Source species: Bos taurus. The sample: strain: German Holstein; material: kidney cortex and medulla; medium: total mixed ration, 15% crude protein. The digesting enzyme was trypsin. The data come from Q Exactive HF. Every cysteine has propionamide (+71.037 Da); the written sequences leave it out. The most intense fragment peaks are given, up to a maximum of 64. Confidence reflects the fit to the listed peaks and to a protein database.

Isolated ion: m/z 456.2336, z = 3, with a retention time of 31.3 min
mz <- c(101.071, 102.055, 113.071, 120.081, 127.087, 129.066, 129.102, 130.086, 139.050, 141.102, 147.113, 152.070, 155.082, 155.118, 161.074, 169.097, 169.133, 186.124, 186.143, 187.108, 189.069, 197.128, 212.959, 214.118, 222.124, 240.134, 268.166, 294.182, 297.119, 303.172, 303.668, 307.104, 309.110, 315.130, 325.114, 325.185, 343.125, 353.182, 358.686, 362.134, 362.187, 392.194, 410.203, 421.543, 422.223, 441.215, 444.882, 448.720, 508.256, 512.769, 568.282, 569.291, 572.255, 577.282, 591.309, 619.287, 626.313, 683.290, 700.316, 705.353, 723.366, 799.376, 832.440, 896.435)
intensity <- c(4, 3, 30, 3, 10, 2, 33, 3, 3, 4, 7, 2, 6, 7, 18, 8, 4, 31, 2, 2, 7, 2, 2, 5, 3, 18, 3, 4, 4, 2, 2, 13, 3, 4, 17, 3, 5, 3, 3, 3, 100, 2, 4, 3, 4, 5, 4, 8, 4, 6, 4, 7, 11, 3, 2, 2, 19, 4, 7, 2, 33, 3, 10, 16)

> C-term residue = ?
Lysine (K)

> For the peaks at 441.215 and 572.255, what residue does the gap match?
Measured gap 131.040 versus residue mass 131.040: a match to methionine (M).

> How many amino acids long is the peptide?
Length: 11 residues.

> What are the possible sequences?
NVEKPVQMM(ox)FK
Certainty: 95%
Next best: n/a

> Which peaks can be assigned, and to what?
y(1) +K = 147.113, y(2) +F = 294.182, y(3) +M(ox) = 441.215, y(4) +M = 572.255, y(5) +Q = 700.316, y(6) +V = 799.376, y(7) +P = 896.435, y(7)(2+) = 448.720, y(8)(2+) +K = 512.769, y(9)(2+) +E = 577.282, b(2) +NV = 214.118, y(1)-H2O = 129.102, y(1)-NH3 = 130.086, y(4)-CH4SO = 508.256, y(5)-NH3 = 683.290, y(7)-CH4SO = 832.440, y(9)-H2O(2+) = 568.282, b(6)-H2O(2+) = 325.185, a(2) = 186.124, immonium Q = 101.071, immonium E = 102.055, immonium F = 120.081

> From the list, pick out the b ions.
b2.

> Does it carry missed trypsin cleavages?
Missed sites: 0.

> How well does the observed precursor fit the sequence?
The theoretical m/z is 456.2334, which gives an error of +0.4 ppm.

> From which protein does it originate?
Serpin B6 (SERPINB6, O02739), residues 193 to 203; the same sequence is also encoded elsewhere (other genes: 2).